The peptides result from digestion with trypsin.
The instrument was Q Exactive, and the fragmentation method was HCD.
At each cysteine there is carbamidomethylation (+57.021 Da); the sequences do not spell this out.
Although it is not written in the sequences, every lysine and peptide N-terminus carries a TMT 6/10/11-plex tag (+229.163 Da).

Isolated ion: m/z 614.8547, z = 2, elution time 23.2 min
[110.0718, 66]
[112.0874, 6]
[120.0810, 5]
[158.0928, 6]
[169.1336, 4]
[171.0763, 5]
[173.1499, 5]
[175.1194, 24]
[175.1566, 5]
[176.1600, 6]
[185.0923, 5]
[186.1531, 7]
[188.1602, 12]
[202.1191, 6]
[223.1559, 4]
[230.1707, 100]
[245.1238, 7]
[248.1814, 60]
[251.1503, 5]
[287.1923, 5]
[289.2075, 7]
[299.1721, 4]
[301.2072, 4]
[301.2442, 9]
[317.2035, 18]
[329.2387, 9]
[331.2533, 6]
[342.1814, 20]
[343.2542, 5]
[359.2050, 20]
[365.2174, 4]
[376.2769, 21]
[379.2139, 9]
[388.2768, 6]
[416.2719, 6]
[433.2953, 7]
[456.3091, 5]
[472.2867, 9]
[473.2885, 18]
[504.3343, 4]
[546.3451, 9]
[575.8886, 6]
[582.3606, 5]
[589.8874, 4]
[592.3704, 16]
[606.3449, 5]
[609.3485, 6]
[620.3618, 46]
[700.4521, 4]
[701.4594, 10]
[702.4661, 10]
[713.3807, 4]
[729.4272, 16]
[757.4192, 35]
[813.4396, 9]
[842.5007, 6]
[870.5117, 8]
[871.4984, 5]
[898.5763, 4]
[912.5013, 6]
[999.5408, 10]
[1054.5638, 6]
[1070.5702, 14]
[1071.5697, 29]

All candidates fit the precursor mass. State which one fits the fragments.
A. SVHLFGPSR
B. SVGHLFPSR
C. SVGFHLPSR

C (SVGFHLPSR). Matching b and y ions: 7 for A, 8 for B and 13 for C.

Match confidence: 0.99
Assigned peaks: {"110.07": "H immonium", "112.09": "R-NH3 immonium", "120.08": "F immonium", "158.09": "y1-NH3", "175.12": "y1", "185.09": "internal-PS", "223.16": "internal-HL-CO", "230.17": "whole tag", "245.12": "y2-NH3", "251.15": "internal-HL", "289.21": "a1", "317.20": "b1", "342.18": "y3-NH3", "359.21": "y3", "379.21": "b5++", "388.28": "a2", "416.27": "b2", "472.29": "y4", "473.29": "b3", "592.37": "a4", "606.34": "parent-NH3++", "609.35": "y5", "620.36": "b4", "729.43": "a5", "757.42": "b5", "813.44": "y7", "870.51": "b6", "912.50": "y8"}